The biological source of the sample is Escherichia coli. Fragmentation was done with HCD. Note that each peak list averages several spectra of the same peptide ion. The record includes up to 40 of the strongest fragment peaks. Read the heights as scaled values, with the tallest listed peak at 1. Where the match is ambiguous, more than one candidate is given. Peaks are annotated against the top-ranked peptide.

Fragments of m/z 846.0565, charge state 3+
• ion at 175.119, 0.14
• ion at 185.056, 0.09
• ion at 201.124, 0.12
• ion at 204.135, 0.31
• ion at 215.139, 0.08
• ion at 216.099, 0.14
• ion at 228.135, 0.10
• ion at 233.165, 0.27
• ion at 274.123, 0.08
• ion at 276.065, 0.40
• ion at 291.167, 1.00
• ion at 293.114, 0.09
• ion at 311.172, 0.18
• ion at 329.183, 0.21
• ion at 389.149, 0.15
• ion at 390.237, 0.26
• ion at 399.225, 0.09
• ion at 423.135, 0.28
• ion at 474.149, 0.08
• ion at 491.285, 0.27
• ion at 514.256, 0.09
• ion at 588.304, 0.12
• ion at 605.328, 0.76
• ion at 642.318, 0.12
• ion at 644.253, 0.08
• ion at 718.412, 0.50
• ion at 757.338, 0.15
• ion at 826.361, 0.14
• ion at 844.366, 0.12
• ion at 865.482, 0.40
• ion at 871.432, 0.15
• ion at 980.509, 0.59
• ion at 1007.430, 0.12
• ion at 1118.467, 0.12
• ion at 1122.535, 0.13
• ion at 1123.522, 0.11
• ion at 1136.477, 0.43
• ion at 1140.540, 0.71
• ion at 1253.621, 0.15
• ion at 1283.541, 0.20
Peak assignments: 204.135 -> y2, 291.167 -> y3, 390.237 -> y4, 491.285 -> y5, 605.328 -> y6, 718.412 -> y7, 865.482 -> y8, 980.509 -> y9, 1140.540 -> y10, 1253.621 -> y11, 399.225 -> b4, 514.256 -> b5, 642.318 -> b6, 757.338 -> b7, 844.366 -> b8, 1007.430 -> b9, 1136.477 -> b10, 1283.541 -> b11, 588.304 -> y6-NH3, 1122.535 -> y10-H2O, 1123.522 -> y10-NH3, 826.361 -> b8-H2O, 1118.467 -> b10-H2O, 201.124 -> int. TV, 216.099 -> int. NT, 228.135 -> int. IN, 274.123 -> int. LC(+57.02), 276.065 -> int. C(+57.02)D, 293.114 -> int. YE, 311.172 -> int. INT-H2O, 329.183 -> int. INT, 389.149 -> int. LC(+57.02)D, 423.135 -> int. C(+57.02)DF, 474.149 -> int. DDQD
Top candidate: IGIDDQDSYEFLC(+57.02)DFINTVSGK
Confidence: very high
Other contenders: none close
Mods: carbamidomethylation on C13
Formula: C111H166N26O40S
Intensity explained: 92%